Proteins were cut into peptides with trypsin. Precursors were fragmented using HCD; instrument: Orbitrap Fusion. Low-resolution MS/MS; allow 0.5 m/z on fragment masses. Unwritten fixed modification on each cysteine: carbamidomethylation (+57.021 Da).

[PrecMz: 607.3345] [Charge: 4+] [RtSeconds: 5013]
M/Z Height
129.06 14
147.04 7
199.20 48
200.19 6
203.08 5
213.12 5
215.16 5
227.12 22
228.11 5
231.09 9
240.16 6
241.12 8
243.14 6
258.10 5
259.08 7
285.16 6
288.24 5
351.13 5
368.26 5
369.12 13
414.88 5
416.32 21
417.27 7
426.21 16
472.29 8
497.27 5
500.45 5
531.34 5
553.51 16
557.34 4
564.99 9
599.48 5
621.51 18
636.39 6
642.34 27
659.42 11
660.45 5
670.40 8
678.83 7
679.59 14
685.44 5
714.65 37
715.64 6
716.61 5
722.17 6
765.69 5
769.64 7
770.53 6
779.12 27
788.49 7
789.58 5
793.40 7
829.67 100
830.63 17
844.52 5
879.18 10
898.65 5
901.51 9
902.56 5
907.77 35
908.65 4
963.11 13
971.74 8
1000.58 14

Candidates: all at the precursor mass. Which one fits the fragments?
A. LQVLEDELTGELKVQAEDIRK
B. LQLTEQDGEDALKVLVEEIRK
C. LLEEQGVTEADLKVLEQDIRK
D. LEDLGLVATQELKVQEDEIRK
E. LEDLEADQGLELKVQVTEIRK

C, i.e. LLEEQGVTEADLKVLEQDIRK. Matches among the b and y ions: 4 for A, 5 for B, 22 for C, 5 for D and 4 for E.

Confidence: secure
Peak labels: 129.06 is y1-18, 147.04 is y1, 199.20 is a2, 227.12 is b2, 416.32 is y3, 417.27 is y3 iso1, 531.34 is y4, 553.51 is y14^3, 564.99 is y9^2, 621.51 is y10^2, 642.34 is y5-17 or a6, 659.42 is y5, 660.45 is y5 iso1, 670.40 is b6, 678.83 is y11^2, 714.65 is y12^2, 779.12 is y13^2, 788.49 is y6, 829.67 is y14^2, 879.18 is y15^2, 901.51 is y7, 902.56 is y7 iso1, 907.77 is y16^2, 971.74 is y17^2, 1000.58 is y8